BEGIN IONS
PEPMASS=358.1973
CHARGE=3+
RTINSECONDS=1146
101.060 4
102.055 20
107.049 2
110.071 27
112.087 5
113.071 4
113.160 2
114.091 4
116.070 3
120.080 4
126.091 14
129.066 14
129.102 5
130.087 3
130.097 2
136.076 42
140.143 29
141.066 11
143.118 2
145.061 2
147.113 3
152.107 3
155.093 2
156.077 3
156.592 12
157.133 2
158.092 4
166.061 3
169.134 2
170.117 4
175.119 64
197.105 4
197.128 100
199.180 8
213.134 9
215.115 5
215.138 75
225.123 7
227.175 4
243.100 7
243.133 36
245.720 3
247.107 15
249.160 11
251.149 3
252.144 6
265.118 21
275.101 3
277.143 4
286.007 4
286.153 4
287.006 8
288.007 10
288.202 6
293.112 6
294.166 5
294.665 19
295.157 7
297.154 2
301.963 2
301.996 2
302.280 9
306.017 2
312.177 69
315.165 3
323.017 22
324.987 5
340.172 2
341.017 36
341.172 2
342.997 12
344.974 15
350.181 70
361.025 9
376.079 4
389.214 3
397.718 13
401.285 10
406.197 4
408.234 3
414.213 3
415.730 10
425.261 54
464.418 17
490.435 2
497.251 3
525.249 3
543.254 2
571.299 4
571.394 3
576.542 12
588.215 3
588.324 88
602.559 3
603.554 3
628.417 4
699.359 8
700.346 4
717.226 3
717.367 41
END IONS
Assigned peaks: 102.055: a1; 110.071: immonium H; 112.087: immonium R-17; 136.076: immonium Y; 156.592: y2^2; 158.092: y1-17; 175.119: y1; 199.180: internal LL-28; 213.134: y3^2; 215.138: a2; 225.123: b2-18; 227.175: internal LL; 243.133: b2; 251.149: internal LH; 265.118: internal EY-28; 275.101: internal EY-18; 286.153: y4-17^2; 293.112: internal EY; 294.166: y2-18; 294.665: y4^2; 312.177: y2; 350.181: y5-18^2; 406.197: internal LEY; 408.234: y3-17; 414.213: internal YLH; 415.730: y6^2; 425.261: y3; 543.254: internal EYLH; 571.299: y4-17; 588.324: y4; 699.359: y5-18; 700.346: y5-17; 717.367: y5
Best hit: ELLEYLHR
Probability correct: 99%
Modified residues: none; Monoisotopic mass: 1071.5713 Da; Precursor mass error: -1.1 ppm; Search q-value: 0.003; Protein: ATP synthase subunit alpha (atpA, Q9K4D5); Protein's organism: Streptomyces coelicolor; Neutral mass: 1071.570 Da; Order not fixed by the main ion series: E1-L2

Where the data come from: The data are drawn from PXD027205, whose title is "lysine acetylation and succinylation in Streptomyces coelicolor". The biological source of the sample is Streptomyces coelicolor. The study maps lysine acetylation and succinylation in Streptomyces coelicolor and tests how deleting the sirtuin-type deacylases CobB1 and CobB2 changes them. Wild type was profiled for the acetylome, and wild type, ∆SccobB1 and ∆SccobB2 were quantified in three biological replicates after antibody enrichment of acetylated or succinylated peptides. Proteins were subjected to digestion with trypsin. Spectra from Q Exactive HF-X, fragmentation method HCD.